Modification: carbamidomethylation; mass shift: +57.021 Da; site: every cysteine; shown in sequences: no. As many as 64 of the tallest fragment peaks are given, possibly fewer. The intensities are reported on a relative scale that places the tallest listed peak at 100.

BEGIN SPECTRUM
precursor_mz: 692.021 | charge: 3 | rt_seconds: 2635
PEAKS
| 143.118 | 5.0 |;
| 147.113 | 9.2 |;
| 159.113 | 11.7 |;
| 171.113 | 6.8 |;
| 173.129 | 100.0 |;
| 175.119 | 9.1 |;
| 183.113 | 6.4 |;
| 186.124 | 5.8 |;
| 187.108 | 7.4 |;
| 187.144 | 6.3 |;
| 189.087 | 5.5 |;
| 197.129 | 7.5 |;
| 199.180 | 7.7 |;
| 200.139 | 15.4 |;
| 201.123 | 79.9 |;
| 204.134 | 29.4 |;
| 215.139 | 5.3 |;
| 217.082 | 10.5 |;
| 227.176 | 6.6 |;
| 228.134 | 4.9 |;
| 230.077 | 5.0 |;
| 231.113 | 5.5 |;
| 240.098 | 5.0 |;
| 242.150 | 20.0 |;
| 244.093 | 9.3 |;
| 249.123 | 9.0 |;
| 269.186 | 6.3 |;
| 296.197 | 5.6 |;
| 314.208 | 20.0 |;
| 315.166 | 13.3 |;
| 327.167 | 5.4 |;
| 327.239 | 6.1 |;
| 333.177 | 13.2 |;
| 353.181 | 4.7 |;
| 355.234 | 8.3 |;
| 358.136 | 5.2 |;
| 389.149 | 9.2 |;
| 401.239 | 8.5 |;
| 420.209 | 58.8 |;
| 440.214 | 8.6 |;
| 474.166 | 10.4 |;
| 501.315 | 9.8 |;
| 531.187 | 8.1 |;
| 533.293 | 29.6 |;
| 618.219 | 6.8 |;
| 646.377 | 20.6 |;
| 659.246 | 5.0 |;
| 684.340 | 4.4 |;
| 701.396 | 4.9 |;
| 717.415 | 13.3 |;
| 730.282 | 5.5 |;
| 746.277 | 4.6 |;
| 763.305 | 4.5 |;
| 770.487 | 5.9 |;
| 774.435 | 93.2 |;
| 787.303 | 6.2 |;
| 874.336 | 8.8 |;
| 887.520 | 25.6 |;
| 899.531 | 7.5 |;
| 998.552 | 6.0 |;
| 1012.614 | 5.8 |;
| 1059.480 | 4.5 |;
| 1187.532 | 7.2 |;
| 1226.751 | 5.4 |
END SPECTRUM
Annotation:
- a2, 173.129
- y8, 774.435
- b2, 201.123
- y4, 420.209
- y5, 533.293
- y2, 204.134
- y9, 887.520
- y6, 646.377
- b3, 314.208
- int(QL), 242.150
- y7, 717.415
- y3-H2O, 315.166
- y3, 333.177
- int(SE), 217.082
- int(PM(ox)GGD), 474.166
- int(DQ), 244.093
- int(SGPM(ox)), 389.149
- y1, 147.113
- b4, 401.239
- int(LGAL), 355.234
- int(LL-CO), 199.180
- y2-NH3, 187.108
- b12, 1187.532
- int(LG), 171.113
- int(LL), 227.176
- b2-H2O, 183.113
- y10-NH3, 998.552
- y2-H2O, 186.124
- b3-H2O, 296.197
- int(SE-CO), 189.087
- int(GGDQ), 358.136
- int(GGD), 230.077
- int(LG-CO), 143.118
- b11, 1059.480
- b7-H2O, 684.340
Peptide matches: {"SLLSGPM(ox)GGDQQLGALISEGK": "99%"}
Modified residues: oxidation on M7 | Formula: C87H148N24O32S | Calculated mass: 2073.0412 Da | Protein match: Methylglyoxal synthase (mgsA, B6EI79) | Location: 62-82 | Organism: Aliivibrio salmonicida | Order not fixed by the main ion series: S1-L2, G5-Q11
Probably co-isolated: SISEDTDVTLIEGLVPTRK, charge 3, m/z 691.71; its peaks: y4 501.315, y7 770.487, y8 899.531, y9 1012.614, y11 1226.751

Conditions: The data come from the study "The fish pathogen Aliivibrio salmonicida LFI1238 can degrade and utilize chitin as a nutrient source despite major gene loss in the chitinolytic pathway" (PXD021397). Material from Aliivibrio salmonicida LFI1238 was analysed. Recorded for this sample: strain: LFI1238; medium: minimal medium with 1% beta-chitin as sole carbon source; time: mid-exponential phase. Proteins were digested with trypsin. Instrument: Q Exactive, HCD.